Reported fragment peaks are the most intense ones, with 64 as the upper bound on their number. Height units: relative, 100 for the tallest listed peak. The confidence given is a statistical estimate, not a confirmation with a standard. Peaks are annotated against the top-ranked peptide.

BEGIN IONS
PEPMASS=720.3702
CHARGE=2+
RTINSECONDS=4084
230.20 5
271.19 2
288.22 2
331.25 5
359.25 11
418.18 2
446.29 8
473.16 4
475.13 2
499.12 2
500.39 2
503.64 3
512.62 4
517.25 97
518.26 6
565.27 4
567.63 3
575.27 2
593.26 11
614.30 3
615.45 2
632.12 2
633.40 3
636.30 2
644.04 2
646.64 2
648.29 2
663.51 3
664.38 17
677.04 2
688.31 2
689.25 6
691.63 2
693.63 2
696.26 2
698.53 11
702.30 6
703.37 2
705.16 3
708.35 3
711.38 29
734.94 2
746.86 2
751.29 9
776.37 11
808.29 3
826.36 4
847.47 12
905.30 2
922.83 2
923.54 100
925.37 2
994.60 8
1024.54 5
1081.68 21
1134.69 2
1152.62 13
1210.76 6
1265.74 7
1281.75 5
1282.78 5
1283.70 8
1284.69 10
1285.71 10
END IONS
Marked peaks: 923.54 -> b7, 517.25 -> y4, 711.38 -> parent-H2O++, 1081.68 -> y10, 664.38 -> b4, 1152.62 -> b9, 847.47 -> y8, 359.25 -> b1, 593.26 -> b3, 776.37 -> y7, 751.29 -> b5, 994.60 -> y9, 446.29 -> b2, 1265.74 -> b10, 518.26 -> y4 isotope, 689.25 -> y6, 331.25 -> a1, 1024.54 -> b8, 565.27 -> a3, 808.29 -> b6, 614.30 -> y5-H2O, 1134.69 -> b9-H2O, 418.18 -> a2, 500.39 -> y4-NH3, 575.27 -> b3-H2O, 288.22 -> y2
Likeliest peptide: [TMT6plex]-ESFASGDTQLR
Confidence: 99%
Formula: C58[13C]4H99N16[15N]O22
Calculated mass: 1438.7255 Da
Intensity explained: 75%
Bond coverage: 10 of 10
Protein match: Uncharacterized protein (PAPYR_5586, A0ABQ8UK74)
Protein's organism: Paratrimastix pyriformis
Order taken from the database: none

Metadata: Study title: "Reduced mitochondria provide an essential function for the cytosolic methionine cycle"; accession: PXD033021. The analysed material came from Paratrimastix pyriformis. Enzymatic digestion was performed using trypsin. The instrument was Orbitrap Fusion, and the fragmentation method was CID. Expect fragment mass errors of up to 0.5 m/z.